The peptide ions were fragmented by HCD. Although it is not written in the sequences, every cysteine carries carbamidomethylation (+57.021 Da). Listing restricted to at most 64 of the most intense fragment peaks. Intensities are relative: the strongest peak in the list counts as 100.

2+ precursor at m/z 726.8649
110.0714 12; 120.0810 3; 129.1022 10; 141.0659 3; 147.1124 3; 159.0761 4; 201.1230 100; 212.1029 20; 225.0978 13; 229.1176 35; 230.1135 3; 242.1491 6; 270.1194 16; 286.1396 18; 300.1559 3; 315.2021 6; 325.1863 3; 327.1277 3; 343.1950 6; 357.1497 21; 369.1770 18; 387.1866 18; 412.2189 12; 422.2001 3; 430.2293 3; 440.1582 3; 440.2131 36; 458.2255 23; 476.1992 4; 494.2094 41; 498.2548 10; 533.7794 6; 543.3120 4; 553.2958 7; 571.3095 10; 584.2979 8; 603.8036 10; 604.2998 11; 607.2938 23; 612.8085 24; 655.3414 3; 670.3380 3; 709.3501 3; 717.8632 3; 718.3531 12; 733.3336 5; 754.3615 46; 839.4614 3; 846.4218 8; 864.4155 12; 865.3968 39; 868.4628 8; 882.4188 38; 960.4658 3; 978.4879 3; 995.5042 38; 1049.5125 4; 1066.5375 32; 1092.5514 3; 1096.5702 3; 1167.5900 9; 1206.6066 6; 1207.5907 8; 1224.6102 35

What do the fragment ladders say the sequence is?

Charge 2+ and m/z 726.8649 put the neutral mass of the precursor at 1451.715 Da.

y ions, from the C-terminus, starting at water plus a proton (19.018):
y2 270.1194: +251.1016 = possibly H + N (order not shown)
y3 357.1497: +87.0303 = S
y4 494.2094: +137.0597 = H
y5 607.2938: +113.0844 = L/I
y6 754.3615: +147.0677 = F
y7 882.4188: +128.0573 = Q
y8 995.5042: +113.0854 = L/I
y9 1066.5375: +71.0333 = A
y10 1167.5900: +101.0525 = T
y11 1224.6102: +57.0202 = G
What remains between the final y ion and the whole peptide (MH+)? 228.11 = possibly D + L/I, or E + V, or M + P (order not shown)

Take a proton (1.007) as the start and read the b series from the N-terminus:
b2 229.1176: +228.1103 = possibly D + L/I, or E + V, or M + P (order not shown)
b3 286.1396: +57.0220 = G
b4 387.1866: +101.0470 = T
b5 458.2255: +71.0389 = A
b6 571.3095: +113.0840 = L/I
b(n) 1096.5702: +525.2607 = residues left unassigned
The whole peptide (MH+ - H2O) lies 338.14 above the last b ion, matching residues left unassigned

That gives {228.1103}GTALQFLHS{251.1016}; these steps do not settle the rest. L = Leu or Ile.

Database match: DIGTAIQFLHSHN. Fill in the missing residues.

Gap 228.1103 -> DI (228.111)
Gap 251.1016 -> HN (251.102)
The peptide's calculated mass is 1451.716 Da.

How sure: very strong
Fragment ions: 110.07 [H immonium]; 120.08 [F immonium]; 141.07 [GT-H2O internal]; 159.08 [GT internal]; 201.12 [a2]; 212.10 [GTA-H2O internal]; 225.10 [HS internal]; 229.12 [b2]; 230.11 [GTA internal]; 242.15 [IQ internal]; 270.12 [y2]; 286.14 [b3]; 343.20 [IGTA internal]; 357.15 [y3]; 369.18 [b4-H2O]; 387.19 [b4]; 430.23 [a5]; 440.21 [b5-H2O]; 458.23 [b5]; 476.20 [y4-H2O]; 494.21 [y4]; 498.25 [y8 2+]; 533.78 [y9 2+]; 543.31 [a6]; 553.30 [b6-H2O]; 571.31 [b6]; 584.30 [y10 2+]; 603.80 [y11-H2O 2+]; 604.30 [y11-NH3 2+]; 607.29 [y5]; 612.81 [y11 2+]; 717.86 [parent-H2O 2+]; 718.35 [parent-NH3 2+]; 754.36 [y6]; 864.42 [y7-H2O]; 865.40 [y7-NH3]; 882.42 [y7]; 995.50 [y8]; 1049.51 [y9-NH3]; 1066.54 [y9]; 1096.57 [b10]; 1167.59 [y10]; 1206.61 [y11-H2O]; 1207.59 [y11-NH3]; 1224.61 [y11]